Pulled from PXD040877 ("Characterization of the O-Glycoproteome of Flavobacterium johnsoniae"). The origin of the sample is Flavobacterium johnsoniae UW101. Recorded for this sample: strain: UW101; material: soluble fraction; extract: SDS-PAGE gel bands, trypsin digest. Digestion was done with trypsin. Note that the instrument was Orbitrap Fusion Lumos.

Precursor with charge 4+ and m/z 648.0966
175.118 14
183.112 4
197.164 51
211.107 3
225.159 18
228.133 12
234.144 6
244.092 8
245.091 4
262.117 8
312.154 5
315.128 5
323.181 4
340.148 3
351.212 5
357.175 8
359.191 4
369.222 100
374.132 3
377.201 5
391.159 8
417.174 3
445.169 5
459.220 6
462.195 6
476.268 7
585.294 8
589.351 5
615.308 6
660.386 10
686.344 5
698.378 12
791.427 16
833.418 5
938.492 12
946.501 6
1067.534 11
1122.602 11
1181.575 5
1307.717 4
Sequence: [Delta:H(2)C(2)]-VVFNEAFIAQHGKPDVIITDPPR, probability 85%
Modified residues: an acetaldehyde adduct on the N-terminus; Theoretical neutral mass: 2588.3751 Da; Precursor mass error: -6.9 ppm; Share of listed intensity explained: 69%; Backbone bonds with an ion: 11 of 22; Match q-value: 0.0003; Protein's organism: Flavobacterium johnsoniae; Observed mass: 2588.357 Da
Annotated peaks: y3 (369.222), a2 (197.164), b2 (225.159), y1 (175.118), y6 (698.378), y10 (1122.602), internal FNE (391.159), internal FN (262.117), y5 (585.294), internal NE (244.092), b8 (946.501), b5 (615.308), internal FNEA (462.195), y3-H2O (351.212), internal NEA (315.128), b6 (686.344), b7 (833.418), internal PDV (312.154), y12 (1307.717), internal HGK (323.181)